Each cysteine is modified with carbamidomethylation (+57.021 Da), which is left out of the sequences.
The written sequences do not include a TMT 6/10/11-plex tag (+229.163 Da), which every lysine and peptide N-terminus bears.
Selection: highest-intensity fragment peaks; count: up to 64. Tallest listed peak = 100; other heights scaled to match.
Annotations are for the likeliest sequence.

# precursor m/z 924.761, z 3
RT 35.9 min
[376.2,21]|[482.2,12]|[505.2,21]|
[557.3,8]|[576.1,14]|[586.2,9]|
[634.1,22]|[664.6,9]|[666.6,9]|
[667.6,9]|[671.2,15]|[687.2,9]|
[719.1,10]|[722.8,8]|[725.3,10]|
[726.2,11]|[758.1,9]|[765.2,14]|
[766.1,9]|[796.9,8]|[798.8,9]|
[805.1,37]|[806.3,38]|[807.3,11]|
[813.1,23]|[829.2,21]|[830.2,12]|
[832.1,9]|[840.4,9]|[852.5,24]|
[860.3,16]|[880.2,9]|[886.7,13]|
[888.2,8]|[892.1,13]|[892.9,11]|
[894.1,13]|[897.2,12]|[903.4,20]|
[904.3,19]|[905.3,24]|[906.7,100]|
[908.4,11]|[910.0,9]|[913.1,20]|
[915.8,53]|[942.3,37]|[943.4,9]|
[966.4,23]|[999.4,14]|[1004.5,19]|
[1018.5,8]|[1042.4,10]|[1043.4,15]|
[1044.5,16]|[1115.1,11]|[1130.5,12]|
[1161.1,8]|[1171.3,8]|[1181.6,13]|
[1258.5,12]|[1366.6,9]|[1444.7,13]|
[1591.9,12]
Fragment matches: 376.2 y1 +K, 505.2 y2 +E, 634.1 y3 +E, 765.2 y4 +M, 966.4 y6 +NS, 1181.6 y8 +SQ, 915.8 y15^2, 671.2 b4, 829.2 b6 +SA, 942.3 b7 +L, 999.4 b8 +G, 1171.3 b10 +N[+0.9840]G, 1258.5 b11 +S, 722.8 b13^2 +GE, 1004.5 b18^2, 906.7 y15-H2O^2, 1042.4 y18-H2O^2, 766.1 y4 13C, 830.2 b6 13C, 943.4 b7 13C
Suggested sequence: NDPDSALGN[+0.9840]GSGEFSQNSMEEK (prob. 0.85)
Molecular formula: C108[13C]8H180N28[15N]2O46S; Share of listed intensity explained: 43%; Backbone bonds with an ion: 13 of 21; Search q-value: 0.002; Organism: Homo sapiens; Measured neutral mass: 2771.261 Da; Order taken from the database: N1-D4, S5-A6, N9-G10, G12-E13, S15-Q16, N17-S18

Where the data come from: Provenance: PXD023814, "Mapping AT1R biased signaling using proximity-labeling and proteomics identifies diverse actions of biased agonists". Taxon: Homo sapiens. Conditions of this sample: material: cells (streptavidin-enriched proximity-labeled proteins); genotype: doxycycline-inducible AT1R-APEX overexpression; extract: biotin-streptavidin enrichment; method: TMT multiplexed labeling, Orbitrap. enzyme=trypsin. The technique used to fragment the peptides was CID. Low-resolution MS/MS; allow 0.5 m/z on fragment masses.